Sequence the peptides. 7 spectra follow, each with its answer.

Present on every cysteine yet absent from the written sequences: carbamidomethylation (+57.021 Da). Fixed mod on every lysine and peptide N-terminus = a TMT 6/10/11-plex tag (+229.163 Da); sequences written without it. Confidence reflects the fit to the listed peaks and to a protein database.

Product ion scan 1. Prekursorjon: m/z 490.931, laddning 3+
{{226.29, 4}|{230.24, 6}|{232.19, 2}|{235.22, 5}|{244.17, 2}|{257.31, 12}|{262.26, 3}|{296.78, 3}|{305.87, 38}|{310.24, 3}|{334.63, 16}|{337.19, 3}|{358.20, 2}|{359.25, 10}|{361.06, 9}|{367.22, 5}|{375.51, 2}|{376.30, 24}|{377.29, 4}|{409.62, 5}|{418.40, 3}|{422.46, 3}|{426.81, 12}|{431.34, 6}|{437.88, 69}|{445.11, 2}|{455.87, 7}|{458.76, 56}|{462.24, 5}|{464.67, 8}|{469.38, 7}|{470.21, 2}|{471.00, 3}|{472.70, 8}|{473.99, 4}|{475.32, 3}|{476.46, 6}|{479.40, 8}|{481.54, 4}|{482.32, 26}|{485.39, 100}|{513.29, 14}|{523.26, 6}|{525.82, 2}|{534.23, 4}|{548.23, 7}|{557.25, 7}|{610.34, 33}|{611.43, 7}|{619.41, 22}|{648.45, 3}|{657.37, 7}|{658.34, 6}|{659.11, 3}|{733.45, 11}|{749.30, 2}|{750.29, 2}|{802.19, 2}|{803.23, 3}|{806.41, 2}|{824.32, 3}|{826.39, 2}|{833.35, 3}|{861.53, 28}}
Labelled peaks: y1 at 376.30, y2 at 513.29, y2²⁺ at 257.31, y3 at 610.34, y3²⁺ at 305.87, y5²⁺ at 426.81, b1 at 359.25, b3 at 619.41, b4 at 733.45, b5 at 861.53, y6-H2O²⁺ at 482.32, a2 at 462.24, precursor-H2O³⁺ at 485.39, y1 M+1 at 377.29, y3 M+1 at 611.43
Peptide matches:
1. EMENQPHK 99%
PTMs: only the fixed ones; Protein's organism: Mus musculus

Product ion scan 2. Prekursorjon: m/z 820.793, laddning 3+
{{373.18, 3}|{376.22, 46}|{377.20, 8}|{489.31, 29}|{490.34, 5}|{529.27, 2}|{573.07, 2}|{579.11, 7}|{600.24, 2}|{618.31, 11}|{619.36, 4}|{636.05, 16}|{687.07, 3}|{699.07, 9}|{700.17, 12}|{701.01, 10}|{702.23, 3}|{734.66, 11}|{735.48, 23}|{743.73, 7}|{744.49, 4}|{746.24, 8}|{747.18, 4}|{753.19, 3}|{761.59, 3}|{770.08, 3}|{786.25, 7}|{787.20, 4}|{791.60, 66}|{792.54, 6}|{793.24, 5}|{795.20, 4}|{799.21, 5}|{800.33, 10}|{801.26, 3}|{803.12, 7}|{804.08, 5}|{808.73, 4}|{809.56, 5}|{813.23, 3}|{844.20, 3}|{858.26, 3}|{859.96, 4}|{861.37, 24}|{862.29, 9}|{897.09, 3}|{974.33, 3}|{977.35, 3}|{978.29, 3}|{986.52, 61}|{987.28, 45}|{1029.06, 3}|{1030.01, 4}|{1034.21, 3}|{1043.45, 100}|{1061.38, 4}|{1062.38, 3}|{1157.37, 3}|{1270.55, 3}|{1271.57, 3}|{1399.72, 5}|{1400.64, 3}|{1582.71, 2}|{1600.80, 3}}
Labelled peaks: y1 at 376.22, y2 at 489.31, y3 at 618.31, y4 at 746.24, y5 at 861.37, y6 at 974.33, y7 at 1061.38, b2 at 529.27, b4 at 699.07, b5 at 786.25, b8 at 1157.37, b9 at 1270.55, b9²⁺ at 636.05, b10 at 1399.72, b10²⁺ at 700.17, b12²⁺ at 800.33, b15²⁺ at 986.52, b16²⁺ at 1043.45, b11-H2O²⁺ at 734.66, b12-H2O²⁺ at 791.60, y1 M+1 at 377.20, y2 M+1 at 490.34, y3 M+1 at 619.36, y4 M+1 at 747.18, b5 M+1 at 787.20, y5 M+1 at 862.29, y7 M+1 at 1062.38, b10 M+1 at 1400.64
Peptide matches:
1. WIAVSLEELESIDQEIK 99%
PTMs: only the fixed ones; Protein's organism: Mus musculus

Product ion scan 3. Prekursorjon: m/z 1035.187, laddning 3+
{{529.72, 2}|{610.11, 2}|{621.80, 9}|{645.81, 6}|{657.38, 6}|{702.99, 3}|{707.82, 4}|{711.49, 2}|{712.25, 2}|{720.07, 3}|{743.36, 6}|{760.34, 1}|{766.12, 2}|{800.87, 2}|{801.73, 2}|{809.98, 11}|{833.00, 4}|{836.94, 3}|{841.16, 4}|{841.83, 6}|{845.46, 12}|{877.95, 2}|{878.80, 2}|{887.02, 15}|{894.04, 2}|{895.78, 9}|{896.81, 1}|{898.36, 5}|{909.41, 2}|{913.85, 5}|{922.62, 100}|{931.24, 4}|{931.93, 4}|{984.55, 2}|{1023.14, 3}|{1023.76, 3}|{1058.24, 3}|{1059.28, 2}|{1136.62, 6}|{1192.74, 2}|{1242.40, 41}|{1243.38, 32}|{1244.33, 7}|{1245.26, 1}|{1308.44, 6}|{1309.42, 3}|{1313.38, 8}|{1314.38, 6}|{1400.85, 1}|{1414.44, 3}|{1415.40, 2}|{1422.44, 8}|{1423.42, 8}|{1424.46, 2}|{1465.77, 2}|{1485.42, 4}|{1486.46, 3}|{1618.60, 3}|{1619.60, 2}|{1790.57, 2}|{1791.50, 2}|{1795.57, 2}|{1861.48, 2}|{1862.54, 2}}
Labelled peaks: y6 at 720.07, y9 at 1058.24, y11 at 1242.40, y11²⁺ at 621.80, y12 at 1313.38, y13 at 1414.44, y13²⁺ at 707.82, y14 at 1485.42, y14²⁺ at 743.36, y16²⁺ at 841.16, y17²⁺ at 898.36, y19²⁺ at 984.55, b12 at 1308.44, b13 at 1422.44, b15 at 1618.60, b15²⁺ at 809.98, b16²⁺ at 845.46, b17²⁺ at 895.78, b18²⁺ at 931.24, b17-H2O²⁺ at 887.02, b18-H2O²⁺ at 922.62, y9 M+1 at 1059.28, y11 M+1 at 1243.38, b12 M+1 at 1309.42, y12 M+1 at 1314.38, y13 M+1 at 1415.40, b13 M+1 at 1423.42, y14 M+1 at 1486.46, b15 M+1 at 1619.60
Peptide matches:
1. ASSYQQGGGATANPVATAPSPQLSSEIER 90%
PTMs: only the fixed ones; Protein's organism: Mus musculus

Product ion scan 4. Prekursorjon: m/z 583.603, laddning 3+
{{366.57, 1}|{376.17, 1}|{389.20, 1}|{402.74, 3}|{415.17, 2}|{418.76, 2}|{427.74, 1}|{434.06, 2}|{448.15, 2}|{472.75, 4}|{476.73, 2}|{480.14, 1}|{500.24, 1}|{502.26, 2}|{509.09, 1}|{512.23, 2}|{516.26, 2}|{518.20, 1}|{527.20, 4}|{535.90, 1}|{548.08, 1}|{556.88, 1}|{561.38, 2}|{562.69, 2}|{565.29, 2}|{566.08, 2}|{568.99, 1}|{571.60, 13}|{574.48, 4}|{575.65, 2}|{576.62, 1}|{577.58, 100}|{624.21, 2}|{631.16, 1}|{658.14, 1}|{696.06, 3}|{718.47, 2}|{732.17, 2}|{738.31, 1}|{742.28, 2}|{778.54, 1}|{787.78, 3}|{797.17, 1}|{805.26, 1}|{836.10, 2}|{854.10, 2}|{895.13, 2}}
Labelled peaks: y5 at 696.06, b4 at 732.17, b7²⁺ at 527.20, b11²⁺ at 787.78, precursor-H2O³⁺ at 577.58
Peptide matches:
1. NIDCYGTDFCVR 90%
PTMs: only the fixed ones; Protein's organism: Mus musculus

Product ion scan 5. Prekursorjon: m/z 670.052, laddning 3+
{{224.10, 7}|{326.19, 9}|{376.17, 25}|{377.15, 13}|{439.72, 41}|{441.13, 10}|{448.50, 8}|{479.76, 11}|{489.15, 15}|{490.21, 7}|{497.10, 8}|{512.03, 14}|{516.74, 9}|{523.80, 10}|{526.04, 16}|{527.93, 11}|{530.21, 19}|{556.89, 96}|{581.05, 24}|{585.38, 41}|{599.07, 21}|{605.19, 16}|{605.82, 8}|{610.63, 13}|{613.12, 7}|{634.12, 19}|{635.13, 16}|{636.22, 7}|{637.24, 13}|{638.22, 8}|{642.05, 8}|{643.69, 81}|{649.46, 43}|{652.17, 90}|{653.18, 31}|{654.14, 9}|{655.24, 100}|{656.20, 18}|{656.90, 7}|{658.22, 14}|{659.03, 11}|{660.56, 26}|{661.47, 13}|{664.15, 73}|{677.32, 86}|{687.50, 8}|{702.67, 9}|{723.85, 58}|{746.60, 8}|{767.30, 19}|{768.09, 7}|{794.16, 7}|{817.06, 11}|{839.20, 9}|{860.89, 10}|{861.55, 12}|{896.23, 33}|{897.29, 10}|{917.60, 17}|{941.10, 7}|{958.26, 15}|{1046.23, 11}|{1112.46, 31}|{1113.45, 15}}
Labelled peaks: y8 at 958.26, y8²⁺ at 479.76, y10 at 1112.46, y10²⁺ at 556.89, y11²⁺ at 585.38, y13²⁺ at 677.32, b5 at 655.24, b7 at 839.20, b8 at 896.23, b10²⁺ at 526.04, b13²⁺ at 687.50, b16²⁺ at 860.89, b17²⁺ at 917.60, y4-NH3 at 489.15, b5-H2O at 637.24, b10-H2O²⁺ at 516.74, precursor-H2O³⁺ at 664.15, b5 M+1 at 656.20, b8 M+1 at 897.29, y10 M+1 at 1113.45
Peptide matches:
1. AVPSAPSGPGPLLEFALR 90%
PTMs: only the fixed ones; Protein's organism: Mus musculus

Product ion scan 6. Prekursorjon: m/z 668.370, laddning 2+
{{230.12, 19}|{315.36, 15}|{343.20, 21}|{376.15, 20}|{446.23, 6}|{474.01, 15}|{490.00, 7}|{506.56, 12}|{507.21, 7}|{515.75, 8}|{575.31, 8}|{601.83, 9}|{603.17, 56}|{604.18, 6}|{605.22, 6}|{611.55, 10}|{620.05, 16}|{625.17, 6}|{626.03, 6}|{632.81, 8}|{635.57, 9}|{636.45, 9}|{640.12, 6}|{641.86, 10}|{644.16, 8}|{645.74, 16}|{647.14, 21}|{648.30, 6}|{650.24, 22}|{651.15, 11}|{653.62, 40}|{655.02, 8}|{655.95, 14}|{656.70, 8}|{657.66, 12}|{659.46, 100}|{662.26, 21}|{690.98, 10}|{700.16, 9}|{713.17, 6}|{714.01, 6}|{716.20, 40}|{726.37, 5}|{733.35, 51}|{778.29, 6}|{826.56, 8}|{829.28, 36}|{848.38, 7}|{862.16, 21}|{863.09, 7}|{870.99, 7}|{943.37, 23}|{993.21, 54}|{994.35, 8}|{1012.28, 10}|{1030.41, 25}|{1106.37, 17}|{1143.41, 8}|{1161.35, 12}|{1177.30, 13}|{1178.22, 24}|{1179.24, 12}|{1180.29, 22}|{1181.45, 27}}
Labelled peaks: y4 at 507.21, y5 at 620.05, y6 at 733.35, y7 at 862.16, y8 at 993.21, b1 at 343.20, b2 at 474.01, b3 at 603.17, b4 at 716.20, b5 at 829.28, b6 at 943.37, b7 at 1030.41, b8 at 1161.35, y4-NH3 at 490.00, b7-H2O at 1012.28, b8-H2O at 1143.41, a2 at 446.23, a3 at 575.31, precursor-H2O²⁺ at 659.46, b3 M+1 at 604.18, y7 M+1 at 863.09, y8 M+1 at 994.35
Peptide matches:
1. LMEILNSMR 99%
PTMs: only the fixed ones; Protein's organism: Mus musculus

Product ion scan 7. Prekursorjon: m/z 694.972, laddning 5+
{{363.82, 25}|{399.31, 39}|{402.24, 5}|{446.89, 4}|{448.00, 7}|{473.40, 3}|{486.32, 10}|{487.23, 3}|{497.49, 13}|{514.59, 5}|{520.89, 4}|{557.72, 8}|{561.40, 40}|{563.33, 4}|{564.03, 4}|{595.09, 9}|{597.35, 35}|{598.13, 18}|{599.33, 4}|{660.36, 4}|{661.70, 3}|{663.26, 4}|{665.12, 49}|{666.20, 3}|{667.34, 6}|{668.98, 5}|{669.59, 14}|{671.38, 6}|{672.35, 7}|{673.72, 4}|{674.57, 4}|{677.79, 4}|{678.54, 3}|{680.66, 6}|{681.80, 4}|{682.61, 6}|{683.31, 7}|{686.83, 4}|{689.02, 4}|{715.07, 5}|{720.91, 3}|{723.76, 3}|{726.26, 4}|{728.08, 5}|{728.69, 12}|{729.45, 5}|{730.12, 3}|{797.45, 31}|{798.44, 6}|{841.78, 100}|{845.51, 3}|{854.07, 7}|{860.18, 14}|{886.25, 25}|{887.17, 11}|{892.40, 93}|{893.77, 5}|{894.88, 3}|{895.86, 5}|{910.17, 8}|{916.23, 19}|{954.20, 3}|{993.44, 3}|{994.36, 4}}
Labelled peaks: y5 at 497.49, y14²⁺ at 728.69, y16²⁺ at 841.78, y16³⁺ at 561.40, y17³⁺ at 595.09, y25³⁺ at 860.18, y27³⁺ at 916.23, b2 at 402.24, b5²⁺ at 363.82, b6 at 797.45, b6²⁺ at 399.31, y17²⁺ or y26³⁺ at 892.40
Peptide matches:
1. TAPVQAPPAPVTVTETPEPAMPSGVYRPPGAR 90%
PTMs: only the fixed ones; Protein's organism: Mus musculus

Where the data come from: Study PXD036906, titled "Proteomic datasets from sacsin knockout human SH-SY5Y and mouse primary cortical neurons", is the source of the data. Taxonomy: Mus musculus. Protease for the digest: trypsin. Fragmentation used: CID. MS2 resolution: low (0.5 m/z tolerance).